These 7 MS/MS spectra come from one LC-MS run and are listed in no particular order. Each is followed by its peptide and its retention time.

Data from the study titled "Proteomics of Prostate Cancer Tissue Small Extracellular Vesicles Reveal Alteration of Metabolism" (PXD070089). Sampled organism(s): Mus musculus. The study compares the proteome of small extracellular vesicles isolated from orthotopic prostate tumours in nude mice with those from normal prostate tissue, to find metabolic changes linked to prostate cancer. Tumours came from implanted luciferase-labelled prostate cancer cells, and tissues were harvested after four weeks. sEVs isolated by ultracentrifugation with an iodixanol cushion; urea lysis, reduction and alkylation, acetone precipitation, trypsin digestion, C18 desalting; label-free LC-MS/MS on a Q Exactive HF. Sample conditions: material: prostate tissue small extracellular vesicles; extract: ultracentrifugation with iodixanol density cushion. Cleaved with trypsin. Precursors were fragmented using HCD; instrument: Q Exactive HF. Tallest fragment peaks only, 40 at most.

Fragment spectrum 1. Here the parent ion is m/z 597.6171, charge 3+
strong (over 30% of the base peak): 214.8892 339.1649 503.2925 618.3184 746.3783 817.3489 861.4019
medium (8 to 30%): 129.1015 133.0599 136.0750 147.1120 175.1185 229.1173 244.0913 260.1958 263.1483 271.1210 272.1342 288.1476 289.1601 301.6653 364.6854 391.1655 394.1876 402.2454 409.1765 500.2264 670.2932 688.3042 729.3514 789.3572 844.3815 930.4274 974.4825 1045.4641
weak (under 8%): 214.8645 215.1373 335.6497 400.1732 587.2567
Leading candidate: MRPDSTEIDQDTINR, secure
Peak annotations: 175.1185 -> y1 | 215.1373 -> internal TI | 229.1173 -> internal ID | 244.0913 -> internal DQ | 271.1210 -> b2-NH3 | 272.1342 -> y2-NH3 | 288.1476 -> b2 | 289.1601 -> y2 | 335.6497 -> b6-H2O++ | 364.6854 -> y6-H2O++ | 400.1732 -> b7-H2O++ | 402.2454 -> y3 | 409.1765 -> b7++ | 500.2264 -> b4 | 503.2925 -> y4 | 587.2567 -> b5 | 618.3184 -> y5 | 670.2932 -> b6-H2O | 688.3042 -> b6 | 729.3514 -> y6-NH3 | 746.3783 -> y6 | 789.3572 -> a7 | 817.3489 -> b7 | 844.3815 -> y7-NH3 | 861.4019 -> y7 | 930.4274 -> b8 | 974.4825 -> y8 | 1045.4641 -> b9
RT (min): 20.7

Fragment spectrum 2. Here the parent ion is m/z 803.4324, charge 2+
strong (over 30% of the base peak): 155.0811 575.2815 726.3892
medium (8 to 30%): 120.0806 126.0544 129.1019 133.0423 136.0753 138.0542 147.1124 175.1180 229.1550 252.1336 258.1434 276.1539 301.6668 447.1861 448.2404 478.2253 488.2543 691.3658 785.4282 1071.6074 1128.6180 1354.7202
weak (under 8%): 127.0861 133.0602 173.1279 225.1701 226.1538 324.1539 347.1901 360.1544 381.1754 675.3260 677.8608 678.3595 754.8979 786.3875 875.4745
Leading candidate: PGPPEGPVAISGVTAEK, secure
Peak annotations: 127.0861 -> a2 | 129.1019 -> y1-H2O | 147.1124 -> y1 | 155.0811 -> b2 | 252.1336 -> b3 | 258.1434 -> y2-H2O | 276.1539 -> y2 | 324.1539 -> internal PPE | 347.1901 -> y3 | 381.1754 -> internal GPPE | 448.2404 -> y4 | 478.2253 -> b5 | 677.8608 -> y14++ | 678.3595 -> y14++ 13C | 691.3658 -> y7 | 726.3892 -> y15++ | 754.8979 -> y16++ | 875.4745 -> y9 | 1071.6074 -> y11 | 1128.6180 -> y12 | 1354.7202 -> y14
RT (min): 30.8

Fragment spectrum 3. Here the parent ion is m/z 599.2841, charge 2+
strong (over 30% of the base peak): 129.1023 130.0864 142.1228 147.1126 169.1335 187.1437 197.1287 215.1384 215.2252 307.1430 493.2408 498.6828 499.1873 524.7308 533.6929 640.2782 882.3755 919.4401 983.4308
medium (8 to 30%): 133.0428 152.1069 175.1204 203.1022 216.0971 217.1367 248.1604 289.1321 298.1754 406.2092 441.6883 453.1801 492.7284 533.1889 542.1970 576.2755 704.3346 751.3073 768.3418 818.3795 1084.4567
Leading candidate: LTTNQM(ox)SVC(cam)K, secure
Peak annotations: 129.1023 -> y1-H2O | 130.0864 -> y1-NH3 | 133.0428 -> immonium C(cam) | 147.1126 -> y1 | 187.1437 -> a2 | 197.1287 -> b2-H2O | 203.1022 -> internal TT | 215.1384 -> b2 | 216.0971 -> internal TN | 289.1321 -> y2-H2O | 298.1754 -> b3-H2O | 307.1430 -> y2 | 406.2092 -> y3 | 441.6883 -> y7++ | 493.2408 -> y4 | 576.2755 -> y5-CH4SO | 640.2782 -> y5 | 704.3346 -> y6-CH4SO | 751.3073 -> y6-NH3 | 768.3418 -> y6 | 818.3795 -> y7-CH4SO | 882.3755 -> y7 | 983.4308 -> y8 | 1084.4567 -> y9
RT (min): 9.4

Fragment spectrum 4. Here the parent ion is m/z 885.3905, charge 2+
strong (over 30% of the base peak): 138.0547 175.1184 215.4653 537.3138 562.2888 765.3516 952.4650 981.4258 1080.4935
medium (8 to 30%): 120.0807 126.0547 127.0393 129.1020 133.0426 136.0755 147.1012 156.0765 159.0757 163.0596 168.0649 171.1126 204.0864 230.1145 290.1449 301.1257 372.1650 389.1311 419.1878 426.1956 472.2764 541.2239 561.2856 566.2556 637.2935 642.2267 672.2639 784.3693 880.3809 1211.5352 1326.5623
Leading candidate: LGTGDDMVTDQAFEDR, secure
Peak annotations: 120.0807 -> immonium F | 159.0757 -> internal GT | 171.1126 -> b2 | 175.1184 -> y1 | 290.1449 -> y2 | 389.1311 -> internal TGDD | 419.1878 -> y3 | 426.1956 -> b5-H2O | 541.2239 -> b6-H2O | 566.2556 -> y4 | 637.2935 -> y5 | 672.2639 -> b7-H2O | 765.3516 -> y6 | 880.3809 -> y7 | 981.4258 -> y8 | 1080.4935 -> y9 | 1211.5352 -> y10 | 1326.5623 -> y11
RT (min): 34.4

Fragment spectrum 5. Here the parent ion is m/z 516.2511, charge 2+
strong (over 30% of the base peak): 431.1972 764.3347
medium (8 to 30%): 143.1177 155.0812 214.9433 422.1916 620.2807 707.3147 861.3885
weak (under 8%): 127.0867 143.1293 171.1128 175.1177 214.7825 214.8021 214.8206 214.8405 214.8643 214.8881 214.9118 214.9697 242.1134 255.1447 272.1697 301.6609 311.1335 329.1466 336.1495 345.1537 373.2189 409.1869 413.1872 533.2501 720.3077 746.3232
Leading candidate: AVPGSSC(cam)TPR, secure
Peak annotations: 127.0867 -> internal PG-CO | 143.1177 -> a2 | 155.0812 -> internal PG | 171.1128 -> b2 | 175.1177 -> y1 | 242.1134 -> internal PGS | 255.1447 -> y2-NH3 | 272.1697 -> y2 | 329.1466 -> internal PGSS | 345.1537 -> y6-H2O++ | 373.2189 -> y3 | 422.1916 -> y8-H2O++ | 431.1972 -> y8++ | 533.2501 -> y4 | 620.2807 -> y5 | 707.3147 -> y6 | 746.3232 -> y7-H2O | 764.3347 -> y7 | 861.3885 -> y8
RT (min): 9.9

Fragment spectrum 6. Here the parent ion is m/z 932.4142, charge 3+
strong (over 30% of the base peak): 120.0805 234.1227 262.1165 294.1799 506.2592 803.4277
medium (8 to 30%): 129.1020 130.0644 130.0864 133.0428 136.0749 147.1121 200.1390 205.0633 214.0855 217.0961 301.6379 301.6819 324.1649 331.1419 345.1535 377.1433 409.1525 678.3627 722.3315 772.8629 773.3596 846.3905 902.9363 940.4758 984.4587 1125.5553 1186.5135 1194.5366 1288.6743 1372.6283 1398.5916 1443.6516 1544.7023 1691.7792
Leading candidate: NFM(ox)GTC(cam)TYLFTASC(cam)GQHPSLPDFK, secure
Peak annotations: 120.0805 -> immonium F | 129.1020 -> y1-H2O | 130.0864 -> y1-NH3 | 133.0428 -> immonium C(cam) | 136.0749 -> immonium Y | 147.1121 -> y1 | 205.0633 -> internal M(ox)G | 234.1227 -> a2 | 262.1165 -> b2 | 294.1799 -> y2 | 345.1535 -> b3-CH4SO | 409.1525 -> b3 | 506.2592 -> y4 | 722.3315 -> y13++ | 772.8629 -> y14++ | 773.3596 -> y14++ 13C | 803.4277 -> y7 | 846.3905 -> y15++ | 902.9363 -> y16++ | 940.4758 -> y8 | 984.4587 -> y17++ | 1125.5553 -> y10 | 1372.6283 -> y12 | 1443.6516 -> y13 | 1544.7023 -> y14 | 1691.7792 -> y15
RT (min): 46.8

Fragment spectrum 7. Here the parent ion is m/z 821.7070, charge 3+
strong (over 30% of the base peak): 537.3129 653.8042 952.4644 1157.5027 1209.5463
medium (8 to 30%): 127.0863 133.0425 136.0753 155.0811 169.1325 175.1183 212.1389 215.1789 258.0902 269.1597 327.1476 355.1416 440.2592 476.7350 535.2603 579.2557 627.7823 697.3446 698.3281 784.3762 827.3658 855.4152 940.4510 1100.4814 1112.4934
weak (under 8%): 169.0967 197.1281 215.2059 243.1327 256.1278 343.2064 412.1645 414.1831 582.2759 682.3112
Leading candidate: PVNSHYELC(cam)GPPC(cam)PASC(cam)PPPAR, secure
Peak annotations: 127.0863 -> internal GP-CO | 133.0425 -> immonium C(cam) | 136.0753 -> immonium Y | 155.0811 -> internal GP | 169.0967 -> internal PA | 169.1325 -> a2 | 175.1183 -> y1 | 197.1281 -> b2 | 243.1327 -> internal EL | 256.1278 -> internal PAS | 258.0902 -> internal PC(cam) | 269.1597 -> y5++ | 343.2064 -> y3 | 355.1416 -> internal PPC(cam) | 412.1645 -> internal C(cam)GPP | 414.1831 -> b7++ | 440.2592 -> y4 | 476.7350 -> y9++ | 535.2603 -> b5 | 537.3129 -> y5 | 579.2557 -> b10++ | 627.7823 -> b11++ | 653.8042 -> y12++ | 682.3112 -> y13++ | 697.3446 -> y6 | 698.3281 -> b6 | 784.3762 -> y7 | 827.3658 -> b7 | 855.4152 -> y8 | 940.4510 -> b8 | 952.4644 -> y9 | 1100.4814 -> b9 | 1112.4934 -> y10 | 1157.5027 -> b10 | 1209.5463 -> y11
RT (min): 25.3